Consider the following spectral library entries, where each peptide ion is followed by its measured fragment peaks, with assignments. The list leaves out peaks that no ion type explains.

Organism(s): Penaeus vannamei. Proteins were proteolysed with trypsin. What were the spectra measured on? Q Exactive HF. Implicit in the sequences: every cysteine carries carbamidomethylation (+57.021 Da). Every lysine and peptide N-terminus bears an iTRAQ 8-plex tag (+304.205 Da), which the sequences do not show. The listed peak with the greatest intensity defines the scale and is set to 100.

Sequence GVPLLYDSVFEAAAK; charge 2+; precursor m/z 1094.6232
136.075	6	imm. Y
183.149	4	internal-PL-CO
211.144	9	internal-PL
324.227	7	internal-PLL
362.228	96	b1
433.301	63	a2
451.312	32	y1
461.296	100	b2
522.349	17	y2
558.348	3	b3
593.388	11	y3
664.424	12	y4
671.437	15	b4
756.523	3	a5
784.518	14	b5
793.470	5	y5
940.536	8	y6
947.582	5	b6
1062.610	8	b7
1126.626	6	y8
1131.625	3	b8-H2O
1149.635	3	b8
1230.702	3	b9-H2O
1241.664	4	y9
1248.703	4	b9
1404.717	5	y10
1524.817	3	b11
1727.945	10	y13
Confidence: secure

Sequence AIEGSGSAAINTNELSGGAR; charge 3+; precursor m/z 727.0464
175.119	83	y1
216.098	32	internal-NT
360.199	32	y4
376.248	59	b1
447.231	72	y5
489.332	59	b2
560.316	57	y6
618.376	55	b3
675.399	23	b4
689.360	28	y7
762.428	20	b5
803.405	52	y8
819.452	24	b6
888.469	56	b7-H2O
904.449	55	y9
906.480	33	b7
959.506	18	b8-H2O
977.515	77	b8
1000.478	24	y10-H2O
1001.467	49	y10-NH3
1018.492	100	y10
1048.556	89	b9
Confidence: secure

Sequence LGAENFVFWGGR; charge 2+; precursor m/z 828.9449
158.094	9	y1-NH3
159.092	21	imm. W
175.120	29	y1
272.135	8	y3-NH3
289.162	20	y3
390.300	22	a1
418.295	90	b1
458.216	12	y4-NH3
475.241	20	y4
475.317	21	b2
546.356	14	b3
605.287	10	y5-NH3
622.311	24	y5
675.401	10	b4
721.373	13	y6
789.444	13	b5
820.443	9	p-NH3^2
868.448	10	y7
936.510	18	b6
982.490	26	y8
1035.582	14	b7
1111.540	17	y9
1239.593	100	y11
Confidence: secure

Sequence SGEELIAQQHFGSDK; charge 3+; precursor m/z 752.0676
101.071	23	imm. Q
110.072	100	imm. H
200.103	14	internal-AQ
285.132	12	internal-HF
305.210	21	intact tag
328.160	7	internal-AQQ
392.242	15	b1
451.316	60	y1
497.765	37	y6^2
552.787	7	y7-H2O^2
553.280	11	y7-NH3^2
566.350	10	y2
578.308	16	b3
617.312	8	y8-NH3^2
653.378	16	y3
661.339	13	y9^2
699.370	27	b10^2
707.350	53	b4
710.396	85	y4
746.397	22	p-NH3^3
772.901	9	b11^2
792.438	11	a5
820.433	85	b5
857.464	69	y5
902.439	7	b14^2
933.517	58	b6
994.526	33	y6
1004.555	39	b7
1105.560	9	y7-NH3
1132.611	27	b8
1260.674	28	b9
1321.668	7	y9
Confidence: secure

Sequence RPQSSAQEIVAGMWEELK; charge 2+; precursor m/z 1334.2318
159.091	24	imm. W
451.316	100	y1
461.311	50	b1
564.401	37	y2
651.359	34	b9^2
693.447	18	y3
700.895	22	b10^2
736.413	21	b11^2
764.923	32	b12^2
1008.571	14	y5
1188.627	33	b8
1196.620	15	y7
1301.721	17	b9
1372.788	18	a10
1400.780	24	b10
1471.818	19	b11
1659.859	14	b13
Confidence: probable

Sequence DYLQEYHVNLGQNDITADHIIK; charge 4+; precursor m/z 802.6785
101.071	6	imm. Q
110.071	100	imm. H
136.076	30	imm. Y
243.110	7	internal-QN
251.149	6	internal-HI
301.128	6	internal-YH
407.775	12	y4^2
420.237	27	b1
451.315	60	y1
564.400	64	y2
583.303	15	b2
627.307	37	b7^2
676.843	10	b8^2
677.483	20	y3
696.385	14	b3
733.863	20	b9^2
790.405	14	b10^2
798.423	10	p-NH3^4
798.676	6	p-NH3^4 13C
814.946	14	y12^2
818.912	6	b11^2
824.442	13	b4
928.513	8	y14^2
953.484	32	b5
997.483	16	b14^2
1000.610	6	y6
1101.653	9	y7
1116.548	30	b6
1197.577	9	b18^2
Confidence: secure